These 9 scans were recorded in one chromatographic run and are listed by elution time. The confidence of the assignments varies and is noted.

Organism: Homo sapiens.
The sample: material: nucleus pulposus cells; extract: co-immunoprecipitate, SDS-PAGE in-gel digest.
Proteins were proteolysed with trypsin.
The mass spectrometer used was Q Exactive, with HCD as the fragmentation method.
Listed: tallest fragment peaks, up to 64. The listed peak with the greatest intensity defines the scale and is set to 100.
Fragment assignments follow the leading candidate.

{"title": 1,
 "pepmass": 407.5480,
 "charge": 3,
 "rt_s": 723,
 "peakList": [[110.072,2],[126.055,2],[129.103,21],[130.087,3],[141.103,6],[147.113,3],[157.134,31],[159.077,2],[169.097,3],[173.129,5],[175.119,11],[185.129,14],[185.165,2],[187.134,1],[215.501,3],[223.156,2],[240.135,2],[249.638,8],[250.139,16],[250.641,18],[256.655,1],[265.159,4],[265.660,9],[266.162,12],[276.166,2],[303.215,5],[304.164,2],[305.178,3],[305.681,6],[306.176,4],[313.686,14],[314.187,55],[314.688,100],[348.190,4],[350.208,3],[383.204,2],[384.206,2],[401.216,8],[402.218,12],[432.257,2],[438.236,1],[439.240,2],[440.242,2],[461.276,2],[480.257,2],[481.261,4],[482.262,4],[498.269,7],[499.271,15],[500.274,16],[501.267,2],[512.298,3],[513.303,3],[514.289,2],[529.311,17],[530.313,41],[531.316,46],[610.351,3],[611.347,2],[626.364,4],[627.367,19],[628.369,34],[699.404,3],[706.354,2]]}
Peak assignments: 147.113 is y1 +K, 348.190 is y4 +GGS, 461.276 is y5 +L, 706.354 is y7 +C(pam)A, 159.077 is b2 +TG, 129.103 is y1-H2O, 130.087 is y1-NH3, 249.638 is b5-NH3^2+
Best match: TGEKVC(pam)ALGGSK (confidence 40%) / anything else (confidence 60%)

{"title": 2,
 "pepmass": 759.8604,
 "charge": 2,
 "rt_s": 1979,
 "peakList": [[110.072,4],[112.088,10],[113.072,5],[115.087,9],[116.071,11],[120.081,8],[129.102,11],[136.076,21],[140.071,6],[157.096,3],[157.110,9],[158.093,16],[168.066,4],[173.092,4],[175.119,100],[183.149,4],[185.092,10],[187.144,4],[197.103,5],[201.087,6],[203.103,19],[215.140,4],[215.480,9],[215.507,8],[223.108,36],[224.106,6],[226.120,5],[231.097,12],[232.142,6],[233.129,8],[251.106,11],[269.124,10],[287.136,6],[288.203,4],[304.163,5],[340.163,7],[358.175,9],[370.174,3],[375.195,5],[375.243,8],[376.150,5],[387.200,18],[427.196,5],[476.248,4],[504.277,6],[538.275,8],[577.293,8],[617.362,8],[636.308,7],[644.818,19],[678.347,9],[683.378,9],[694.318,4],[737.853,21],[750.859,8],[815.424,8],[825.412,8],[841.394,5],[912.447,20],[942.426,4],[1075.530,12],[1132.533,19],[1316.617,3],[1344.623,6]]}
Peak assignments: 175.119 is y1 +R, 304.163 is y2 +E, 375.195 is y3 +A, 476.248 is y4 +T, 577.293 is y5 +T, 678.347 is y6 +T, 825.412 is y7 +F, 912.447 is y8 +S, 1132.533 is y10 +GY, 644.818 is y11^2+ +R, 231.097 is b2 +TE, 387.200 is b3 +R, 694.318 is b6 +GYS, 841.394 is b7 +F, 942.426 is b8 +T, 1344.623 is b12, 157.110 is y1-H2O, 158.093 is y1-NH3, 287.136 is y2-NH3, 358.175 is y3-NH3, 636.308 is y11-NH3^2+, 370.174 is b3-NH3, 427.196 is b4-NH3, 203.103 is a2, 1316.617 is a12, 750.859 is prec-H2O^2+, 173.092 is internal TA, 201.087 is internal AE, 112.088 is imm(R-NH3), 120.081 is imm(F), 136.076 is imm(Y)
Best match: TERGYSFTTTAER (confidence 99%)
PTMs: none
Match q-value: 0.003
Cleavage: one end was not made by the enzyme

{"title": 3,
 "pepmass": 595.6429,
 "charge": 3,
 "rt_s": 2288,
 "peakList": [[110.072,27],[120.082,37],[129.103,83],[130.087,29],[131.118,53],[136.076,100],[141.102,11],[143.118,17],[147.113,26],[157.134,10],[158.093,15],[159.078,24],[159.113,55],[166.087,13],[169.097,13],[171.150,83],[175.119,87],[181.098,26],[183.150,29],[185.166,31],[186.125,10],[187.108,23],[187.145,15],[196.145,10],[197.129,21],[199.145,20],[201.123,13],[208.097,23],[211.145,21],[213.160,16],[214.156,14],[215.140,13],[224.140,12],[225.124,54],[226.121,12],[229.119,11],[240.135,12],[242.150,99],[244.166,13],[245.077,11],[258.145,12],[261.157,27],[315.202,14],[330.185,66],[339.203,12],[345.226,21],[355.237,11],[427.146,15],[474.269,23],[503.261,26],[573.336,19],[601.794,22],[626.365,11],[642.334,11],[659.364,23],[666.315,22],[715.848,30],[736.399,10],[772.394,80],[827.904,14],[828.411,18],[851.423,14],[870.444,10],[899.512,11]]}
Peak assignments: 175.119 is y1 +R, 503.261 is y4 +AQE, 659.364 is y5 +R, 330.185 is y5^2+, 601.794 is y9^2+, 666.315 is y10^2+ +E, 715.848 is y11^2+ +V, 772.394 is y12^2+ +L, 242.150 is b2 +IQ, 355.237 is b3 +L, 158.093 is y1-NH3, 642.334 is y5-NH3, 870.444 is y7-NH3, 827.904 is y13-NH3^2+, 224.140 is b2-H2O, 225.124 is b2-NH3, 214.156 is a2, 828.411 is y13-NH3^2+ iso1
Best match: IQLVEE(cam)ELDRAQER (confidence 35%) / IQLVEEE(cam)LDRAQER (confidence 35%) / anything else (confidence 30%)
Too few site-determining ions to place the modification firmly.

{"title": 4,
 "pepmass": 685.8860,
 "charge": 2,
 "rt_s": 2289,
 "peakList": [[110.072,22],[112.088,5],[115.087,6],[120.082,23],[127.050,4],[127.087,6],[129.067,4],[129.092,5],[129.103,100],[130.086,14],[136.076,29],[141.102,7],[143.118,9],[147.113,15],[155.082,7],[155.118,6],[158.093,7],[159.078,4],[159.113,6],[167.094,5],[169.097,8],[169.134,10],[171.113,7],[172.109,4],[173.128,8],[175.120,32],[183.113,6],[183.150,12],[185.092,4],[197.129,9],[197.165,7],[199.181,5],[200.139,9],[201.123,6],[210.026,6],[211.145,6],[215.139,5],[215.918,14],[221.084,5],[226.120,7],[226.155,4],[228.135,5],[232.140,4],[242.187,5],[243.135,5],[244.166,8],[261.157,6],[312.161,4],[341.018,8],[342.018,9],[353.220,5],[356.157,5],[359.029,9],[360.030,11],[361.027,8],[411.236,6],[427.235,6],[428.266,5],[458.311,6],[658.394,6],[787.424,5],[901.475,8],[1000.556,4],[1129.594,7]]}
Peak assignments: none
Best match: none found

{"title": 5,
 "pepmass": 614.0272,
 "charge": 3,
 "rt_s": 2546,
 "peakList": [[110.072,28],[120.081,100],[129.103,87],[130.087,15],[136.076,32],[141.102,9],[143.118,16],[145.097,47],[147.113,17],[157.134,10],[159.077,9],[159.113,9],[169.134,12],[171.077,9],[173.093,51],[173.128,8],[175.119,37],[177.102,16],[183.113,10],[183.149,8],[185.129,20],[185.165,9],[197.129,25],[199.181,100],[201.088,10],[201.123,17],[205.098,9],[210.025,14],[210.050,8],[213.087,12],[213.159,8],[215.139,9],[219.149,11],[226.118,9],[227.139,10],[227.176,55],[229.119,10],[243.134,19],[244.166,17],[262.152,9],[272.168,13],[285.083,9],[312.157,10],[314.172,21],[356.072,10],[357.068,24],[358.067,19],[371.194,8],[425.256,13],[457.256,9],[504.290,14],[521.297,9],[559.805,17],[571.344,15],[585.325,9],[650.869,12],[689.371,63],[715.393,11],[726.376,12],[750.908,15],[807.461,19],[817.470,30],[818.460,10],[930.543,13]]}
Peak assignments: 175.119 is y1 +R, 262.152 is y2 +S, 504.290 is y4 +GK(cam), 689.371 is y6 +GQ, 817.470 is y7 +K, 930.543 is y8 +L, 650.869 is y11^2+ +LEQ, 715.393 is y12^2+ +E, 750.908 is y13^2+ +A, 807.461 is y14^2+ +L, 227.176 is b2 +IL, 521.297 is y9-NH3^2+, 585.325 is y10-H2O^2+, 199.181 is a2, 314.172 is internal LAE, 371.194 is internal LEQ
Best match: ILLAELEQLKGQGK(cam)SR (confidence 75%) / anything else (confidence 25%)

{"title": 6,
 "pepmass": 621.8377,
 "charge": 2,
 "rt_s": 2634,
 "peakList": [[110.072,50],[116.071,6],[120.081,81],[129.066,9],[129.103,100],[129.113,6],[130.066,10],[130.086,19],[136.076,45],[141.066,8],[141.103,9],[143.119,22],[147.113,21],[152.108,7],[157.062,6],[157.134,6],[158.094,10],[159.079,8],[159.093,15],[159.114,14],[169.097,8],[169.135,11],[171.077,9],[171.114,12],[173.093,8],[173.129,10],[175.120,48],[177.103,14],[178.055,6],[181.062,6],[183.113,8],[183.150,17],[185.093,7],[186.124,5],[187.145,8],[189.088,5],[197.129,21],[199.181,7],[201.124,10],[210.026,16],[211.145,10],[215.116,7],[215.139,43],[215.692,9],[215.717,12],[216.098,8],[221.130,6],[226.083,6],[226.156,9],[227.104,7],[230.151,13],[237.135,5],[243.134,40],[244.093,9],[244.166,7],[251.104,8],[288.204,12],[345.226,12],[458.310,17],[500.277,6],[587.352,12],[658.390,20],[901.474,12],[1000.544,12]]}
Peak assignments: 175.120 is y1 +R, 288.204 is y2 +L, 587.352 is y4 +E(cam)L, 658.390 is y5 +A, 901.474 is y7 +NE, 1000.544 is y8 +V, 243.134 is b2 +LE, 158.094 is y1-NH3, 215.139 is a2, 129.113 is imm(R)
Best match: LEVNEAE(cam)LLR (confidence 35%) / anything else (confidence 65%)

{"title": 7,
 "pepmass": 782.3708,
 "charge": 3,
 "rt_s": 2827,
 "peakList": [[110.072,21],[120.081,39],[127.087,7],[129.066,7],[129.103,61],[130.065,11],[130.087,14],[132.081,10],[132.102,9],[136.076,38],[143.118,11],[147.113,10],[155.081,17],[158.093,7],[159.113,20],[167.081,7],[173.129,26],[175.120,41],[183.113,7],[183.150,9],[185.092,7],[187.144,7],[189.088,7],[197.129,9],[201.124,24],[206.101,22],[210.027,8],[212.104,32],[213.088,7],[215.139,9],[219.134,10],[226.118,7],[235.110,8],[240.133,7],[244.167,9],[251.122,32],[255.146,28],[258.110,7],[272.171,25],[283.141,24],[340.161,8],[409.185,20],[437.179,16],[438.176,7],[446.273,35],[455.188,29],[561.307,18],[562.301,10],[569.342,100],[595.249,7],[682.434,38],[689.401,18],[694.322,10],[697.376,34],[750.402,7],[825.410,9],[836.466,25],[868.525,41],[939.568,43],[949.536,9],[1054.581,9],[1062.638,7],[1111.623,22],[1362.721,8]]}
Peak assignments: 175.120 is y1 +R, 446.273 is y4 +ATV, 561.307 is y5 +D, 689.401 is y6 +K, 836.466 is y7 +F, 949.536 is y8 +L, 1062.638 is y9 +L, 1362.721 is y12 +GQD, 750.402 is y13^2+ +H, 158.093 is y1-NH3, 251.122 is a2, 438.176 is internal HGQD, 110.072 is imm(H), 120.081 is imm(F), 136.076 is imm(Y)
Best match: MFDSSNYHGQDLLFKDATVR at M+1 (confidence 80%) / MFDSSN(deam)YHGQDLLFKDATVR (confidence 10%)
The extra dalton could be deamidation or an isotope peak.
Taxon: Homo sapiens

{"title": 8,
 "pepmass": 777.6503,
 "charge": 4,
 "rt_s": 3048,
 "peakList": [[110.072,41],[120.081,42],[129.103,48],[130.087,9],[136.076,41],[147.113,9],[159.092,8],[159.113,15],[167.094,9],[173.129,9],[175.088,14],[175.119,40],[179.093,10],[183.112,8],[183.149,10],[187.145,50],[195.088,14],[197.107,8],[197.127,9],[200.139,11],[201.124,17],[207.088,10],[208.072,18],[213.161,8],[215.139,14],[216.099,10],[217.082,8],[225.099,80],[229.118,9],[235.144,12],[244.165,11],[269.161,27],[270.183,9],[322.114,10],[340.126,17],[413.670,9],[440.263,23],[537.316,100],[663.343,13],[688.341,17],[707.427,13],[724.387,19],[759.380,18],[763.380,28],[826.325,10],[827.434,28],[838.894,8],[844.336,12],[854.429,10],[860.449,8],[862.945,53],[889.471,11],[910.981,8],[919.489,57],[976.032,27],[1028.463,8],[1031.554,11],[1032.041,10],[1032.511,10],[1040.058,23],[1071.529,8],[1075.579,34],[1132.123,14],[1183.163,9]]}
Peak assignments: 175.119 is y1 +R, 688.341 is y6, 759.380 is y7 +A, 663.343 is y12^2+, 763.380 is y14^2+ +AE, 827.434 is y15^2+ +K, 862.945 is y16^2+ +A, 919.489 is y17^2+ +L, 976.032 is y18^2+ +L, 1040.058 is y19^2+ +Q, 1075.579 is y20^2+ +A, 1132.123 is y21^2+ +L, 889.471 is y25^3+, 225.099 is b2 +SH, 340.126 is b3 +D, 1028.463 is b10, 854.429 is y16-NH3^2+, 910.981 is y17-NH3^2+, 1031.554 is y19-NH3^2+, 207.088 is b2-H2O, 322.114 is b3-H2O, 413.670 is b8-H2O^2+, 197.107 is a2, 187.145 is internal TL-CO, 197.127 is internal TL-H2O, 200.139 is internal AK, 215.139 is internal TL, 216.099 is internal NT, 217.082 is internal DT, 110.072 is imm(H)
Best match: SHDTTSNTLAQLLAKAERVSSHANAAQER at M+1 (confidence 99%)
PTMs: none
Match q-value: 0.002
Taxon: Homo sapiens

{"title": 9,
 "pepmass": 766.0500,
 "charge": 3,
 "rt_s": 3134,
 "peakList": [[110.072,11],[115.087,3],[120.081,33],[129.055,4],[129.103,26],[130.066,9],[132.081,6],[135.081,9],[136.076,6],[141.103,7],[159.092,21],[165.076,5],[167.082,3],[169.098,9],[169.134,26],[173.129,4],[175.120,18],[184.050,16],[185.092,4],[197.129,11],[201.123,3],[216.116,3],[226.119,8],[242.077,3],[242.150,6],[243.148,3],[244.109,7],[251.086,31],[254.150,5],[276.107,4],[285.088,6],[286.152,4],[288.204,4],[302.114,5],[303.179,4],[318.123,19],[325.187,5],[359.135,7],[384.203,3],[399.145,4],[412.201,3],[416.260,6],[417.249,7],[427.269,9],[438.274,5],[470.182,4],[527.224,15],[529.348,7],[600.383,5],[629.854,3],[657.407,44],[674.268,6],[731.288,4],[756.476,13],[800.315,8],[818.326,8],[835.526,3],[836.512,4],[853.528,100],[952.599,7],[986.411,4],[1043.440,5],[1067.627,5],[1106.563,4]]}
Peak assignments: 175.120 is y1 +R, 303.179 is y2 +Q, 416.260 is y3 +I, 529.348 is y4 +L, 600.383 is y5 +A, 657.407 is y6 +G, 756.476 is y7 +V, 853.528 is y8 +P, 427.269 is y8^2+, 952.599 is y9 +V, 1067.627 is y10 +D, 399.145 is b3 +SC(pam)H, 470.182 is b4 +A, 674.268 is b6 +GF, 731.288 is b7 +G, 818.326 is b8 +S, 986.411 is b10 +PA, 1043.440 is b11 +G, 286.152 is y2-NH3, 836.512 is y8-NH3, 800.315 is b8-H2O, 141.103 is internal PA-CO, 167.082 is internal SP-H2O, 169.098 is internal PA, 169.134 is internal VP-CO, 185.092 is internal SP, 197.129 is internal VP, 226.119 is internal PAG, 242.150 is internal IQ, 244.109 is internal GW, 254.150 is internal PVG, 302.114 is internal WD, 325.187 is internal PVGA, 359.135 is internal GWD, 412.201 is internal PAGW, 438.274 is internal PVGAL, 527.224 is internal PAGWD, 110.072 is imm(H), 120.081 is imm(F), 159.092 is imm(W)
Best match: SC(pam)HAGFGSPAGWDVPVGALIQR (confidence 70%) / anything else (confidence 30%)